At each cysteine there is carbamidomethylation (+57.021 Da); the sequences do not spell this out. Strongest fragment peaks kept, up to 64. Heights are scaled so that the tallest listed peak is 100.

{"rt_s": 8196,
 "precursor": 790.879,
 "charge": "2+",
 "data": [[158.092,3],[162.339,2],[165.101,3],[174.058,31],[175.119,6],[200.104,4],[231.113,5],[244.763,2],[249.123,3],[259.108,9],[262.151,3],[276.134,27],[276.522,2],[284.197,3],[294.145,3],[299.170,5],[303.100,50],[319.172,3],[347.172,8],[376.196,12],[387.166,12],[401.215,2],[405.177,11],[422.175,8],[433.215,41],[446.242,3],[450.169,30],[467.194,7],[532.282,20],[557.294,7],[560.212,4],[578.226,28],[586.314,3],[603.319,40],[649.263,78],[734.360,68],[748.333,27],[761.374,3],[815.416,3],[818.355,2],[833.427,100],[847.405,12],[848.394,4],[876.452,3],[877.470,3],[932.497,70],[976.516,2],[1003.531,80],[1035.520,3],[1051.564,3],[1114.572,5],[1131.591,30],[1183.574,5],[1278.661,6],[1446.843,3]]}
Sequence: (+42.01)-MEFQAVVMAVGGGSR [very high, 99%]
Matched intensity: 92%
Backbone bonds with an ion: 14 of 14
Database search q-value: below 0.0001
Neutral mass: 1579.743 Da
Order taken from the database: none
Matched peaks: y1 at 175.119; y2 at 262.151; y3 at 319.172; y4 at 376.196; y5 at 433.215; y6 at 532.282; y7 at 603.319; y8 at 734.360; y9 at 833.427; y10 at 932.497; y11 at 1003.531; y12 at 1131.591; y13 at 1278.661; b1 at 174.058; b2 at 303.100; b3 at 450.169; b4 at 578.226; b5 at 649.263; b6 at 748.333; b7 at 847.405; y1-17 at 158.092; y9-18 at 815.416; y12-17 at 1114.572; y12-18^2+ at 557.294; b4-18 at 560.212; a3 at 422.175; internal-QA at 200.104; internal-FQ at 276.134; internal-QAV at 299.170; internal-FQA at 347.172; internal-EFQ-18 at 387.166; internal-EFQ at 405.177; internal-FQAV at 446.242

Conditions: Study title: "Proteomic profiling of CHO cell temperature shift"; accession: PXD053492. Species sampled: Cricetulus griseus. The sample: strain: CHO-K1 (monoclonal antibody producing); material: cells; medium: SFM-II; treatment: 37 °C (no shift). The sample was digested using trypsin. Recorded with HCD fragmentation (instrument: Orbitrap Eclipse).